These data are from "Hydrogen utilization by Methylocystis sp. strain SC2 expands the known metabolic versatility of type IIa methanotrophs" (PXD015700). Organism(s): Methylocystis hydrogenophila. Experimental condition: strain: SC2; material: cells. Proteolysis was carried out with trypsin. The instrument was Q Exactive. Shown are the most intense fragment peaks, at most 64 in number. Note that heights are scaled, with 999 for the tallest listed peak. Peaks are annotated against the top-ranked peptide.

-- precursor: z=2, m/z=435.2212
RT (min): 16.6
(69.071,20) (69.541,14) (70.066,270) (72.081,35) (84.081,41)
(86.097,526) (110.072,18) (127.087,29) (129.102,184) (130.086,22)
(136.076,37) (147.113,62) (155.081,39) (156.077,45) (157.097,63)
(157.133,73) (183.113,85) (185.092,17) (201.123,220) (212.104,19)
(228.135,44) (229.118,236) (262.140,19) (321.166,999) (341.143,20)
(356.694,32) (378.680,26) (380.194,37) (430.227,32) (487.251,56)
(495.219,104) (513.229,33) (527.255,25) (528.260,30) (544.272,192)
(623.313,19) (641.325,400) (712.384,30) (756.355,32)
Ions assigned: 321.17: y7++, 86.10: immonium L/I, 641.33: y7, 70.07: immonium P, 229.12: b2, 201.12: a2, 544.27: y6, 129.10: y1-H2O, 495.22: int(PGGPAD), 147.11: y1, 487.25: y5, 84.08: immonium K-NH3, 155.08: int(PG), 380.19: int(PGGPA), 430.23: y4, 756.36: y8, 127.09: int(PG-CO), 378.68: y8++, 130.09: y1-NH3, 341.14: int(GPAD), 623.31: y7-H2O, 262.14: y2, 212.10: int(PGG)
Proposed peptide: IDPGGPADK
Assignment confidence: 99%
PTMs: none
Chemical formula: C37H60N10O14
Calculated mass: 868.4290 Da
Mass error: -1.4 ppm
Intensity explained: 86%
Backbone bonds with an ion: 7 of 8
Protein match: Glutamine synthetase (glnA, A0A3G8M7X7)
Order taken from the database: P6-A7